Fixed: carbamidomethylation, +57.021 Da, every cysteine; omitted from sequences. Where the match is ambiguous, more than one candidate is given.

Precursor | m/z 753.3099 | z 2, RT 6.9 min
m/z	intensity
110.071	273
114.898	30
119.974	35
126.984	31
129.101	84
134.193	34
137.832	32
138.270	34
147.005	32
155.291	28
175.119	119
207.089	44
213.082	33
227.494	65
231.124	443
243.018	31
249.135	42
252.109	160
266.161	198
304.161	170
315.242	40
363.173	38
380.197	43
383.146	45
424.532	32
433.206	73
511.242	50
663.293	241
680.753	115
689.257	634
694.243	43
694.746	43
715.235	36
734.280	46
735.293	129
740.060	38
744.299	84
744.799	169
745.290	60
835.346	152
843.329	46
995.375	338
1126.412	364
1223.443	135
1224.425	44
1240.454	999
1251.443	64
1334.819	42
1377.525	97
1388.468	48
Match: KHNMCGDTEEER (confidence 99%)
Chemical formula: C57H92N20O24S2; Precursor mass error: +1.2 ppm; Explained intensity: 73%; Backbone bonds with an ion: 9 of 11; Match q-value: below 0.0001; Taxon: Bos taurus; Residues the ladder does not order: G6-D7, T8-E9
Peak labels:
110.071	273	H immonium
114.898	30	unknown
119.974	35	unknown
126.984	31	unknown
129.101	84	unknown
134.193	34	unknown
137.832	32	unknown
138.270	34	unknown
147.005	32	unknown
155.291	28	unknown
175.119	119	y1
207.089	44	unknown
213.082	33	unknown
227.494	65	unknown
231.124	443	unknown
243.018	31	unknown
249.135	42	b2-NH3
252.109	160	int HN
266.161	198	b2
304.161	170	y2
315.242	40	unknown
363.173	38	b3-NH3
380.197	43	b3
383.146	45	unknown
424.532	32	unknown
433.206	73	y3
511.242	50	b4
663.293	241	y5
680.753	115	y11-NH3 2+
689.257	634	y11 2+
694.243	43	unknown
694.746	43	unknown
715.235	36	unknown
734.280	46	unknown
735.293	129	unknown
740.060	38	unknown
744.299	84	p-H2O 2+
744.799	169	p-NH3 2+
745.290	60	unknown
835.346	152	y7
843.329	46	b7
995.375	338	y8
1126.412	364	y9
1223.443	135	y10-NH3
1224.425	44	unknown
1240.454	999	y10
1251.443	64	unknown
1334.819	42	unknown
1377.525	97	y11
1388.468	48	unknown

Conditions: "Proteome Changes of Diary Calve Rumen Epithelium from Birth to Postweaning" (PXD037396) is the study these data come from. organism=Bos taurus. Proteins were digested with trypsin. These are HCD spectra acquired on Q Exactive HF.